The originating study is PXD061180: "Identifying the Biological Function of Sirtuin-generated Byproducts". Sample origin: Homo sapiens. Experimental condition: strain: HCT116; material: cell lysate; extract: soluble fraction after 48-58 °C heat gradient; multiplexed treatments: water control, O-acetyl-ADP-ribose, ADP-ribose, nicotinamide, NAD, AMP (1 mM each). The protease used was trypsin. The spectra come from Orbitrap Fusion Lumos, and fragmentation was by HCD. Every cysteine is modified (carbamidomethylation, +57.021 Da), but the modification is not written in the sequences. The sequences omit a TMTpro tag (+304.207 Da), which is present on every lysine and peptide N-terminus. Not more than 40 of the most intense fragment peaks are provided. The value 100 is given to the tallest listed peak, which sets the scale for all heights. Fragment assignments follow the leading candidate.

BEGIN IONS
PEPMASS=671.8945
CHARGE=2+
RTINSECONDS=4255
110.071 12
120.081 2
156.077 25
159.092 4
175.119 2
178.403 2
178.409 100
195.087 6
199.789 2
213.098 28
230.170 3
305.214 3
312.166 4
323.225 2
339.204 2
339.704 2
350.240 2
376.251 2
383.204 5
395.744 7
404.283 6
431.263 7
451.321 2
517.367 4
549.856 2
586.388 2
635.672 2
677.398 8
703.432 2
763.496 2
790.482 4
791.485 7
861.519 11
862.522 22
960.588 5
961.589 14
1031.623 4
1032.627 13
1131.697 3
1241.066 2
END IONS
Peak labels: imm(H) at 110.07 | y1 at 156.08 | y2-H2O at 195.09 | y2 at 213.10 | cleaved tag at 305.21 | y3 at 312.17 | y4 at 383.20 | b1 at 404.28 | b2 at 517.37 | b3 at 677.40 | b4 at 790.48 | b5 at 861.52 | b6 at 960.59 | b7 at 1031.62
Proposed peptide: VLCLAVAVGH
Confidence in the match: 0.99
Modified residues: only the fixed ones | Chemical formula: C54[13C]7H104N14[15N]2O15S | Monoisotopic mass: 1341.7763 Da | Explained intensity: 37% | Backbone bonds with an ion: 9 of 9 | Protein match: Large ribosomal subunit protein uL1 (RPL10A, P62906) | Protein positions: 162-171 | Species: Homo sapiens | Termini: one end was not made by the enzyme | Order taken from the database: none